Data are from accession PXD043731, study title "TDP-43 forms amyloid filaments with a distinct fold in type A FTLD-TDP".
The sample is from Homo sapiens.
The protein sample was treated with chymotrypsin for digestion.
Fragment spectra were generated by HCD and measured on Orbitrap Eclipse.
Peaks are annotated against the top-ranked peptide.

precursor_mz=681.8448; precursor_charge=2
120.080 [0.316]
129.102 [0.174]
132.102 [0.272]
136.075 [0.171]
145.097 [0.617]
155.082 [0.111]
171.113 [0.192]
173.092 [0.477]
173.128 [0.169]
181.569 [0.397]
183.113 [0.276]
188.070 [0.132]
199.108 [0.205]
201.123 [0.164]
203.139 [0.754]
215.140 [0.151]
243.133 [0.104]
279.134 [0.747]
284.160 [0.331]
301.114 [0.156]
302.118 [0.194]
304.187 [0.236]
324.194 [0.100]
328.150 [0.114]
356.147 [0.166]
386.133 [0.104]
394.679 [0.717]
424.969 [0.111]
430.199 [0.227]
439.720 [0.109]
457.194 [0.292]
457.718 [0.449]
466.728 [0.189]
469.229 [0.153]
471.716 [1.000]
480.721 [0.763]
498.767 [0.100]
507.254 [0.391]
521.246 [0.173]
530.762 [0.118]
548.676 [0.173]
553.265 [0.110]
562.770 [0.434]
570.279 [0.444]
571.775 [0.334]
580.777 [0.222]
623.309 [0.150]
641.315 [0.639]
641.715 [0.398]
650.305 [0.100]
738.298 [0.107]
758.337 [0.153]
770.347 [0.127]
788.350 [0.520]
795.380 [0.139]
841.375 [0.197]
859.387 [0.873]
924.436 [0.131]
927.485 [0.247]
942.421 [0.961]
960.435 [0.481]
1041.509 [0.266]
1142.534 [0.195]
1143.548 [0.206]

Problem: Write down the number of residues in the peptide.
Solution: Its length is 13 residues.

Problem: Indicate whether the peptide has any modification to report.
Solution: Yes, it has oxidation on M7.

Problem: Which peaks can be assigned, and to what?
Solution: 132.102 y1, 203.139 y2, 304.187 y3, 199.108 b2, 328.150 b3, 457.194 b4, 570.279 b5, 641.315 b6, 788.350 b7, 859.387 b8, 960.435 b9, 623.309 b6-H2O, 770.347 b7-H2O, 841.375 b8-H2O, 942.421 b9-H2O, 1142.534 b11-H2O, 171.113 a2, 356.147 int(PEE), 469.229 int(PEEI)

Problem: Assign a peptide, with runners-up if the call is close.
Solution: TPEEIAM(+15.99)ATVTAL (secure, 99%)

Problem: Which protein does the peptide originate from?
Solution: Fructose-bisphosphate aldolase C (ALDOC, P09972), residues 245 to 257.

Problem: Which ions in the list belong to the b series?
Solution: b2, b3, b4, b5, b6, b7, b8 and b9.

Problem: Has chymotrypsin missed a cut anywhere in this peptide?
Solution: Missed sites: 0.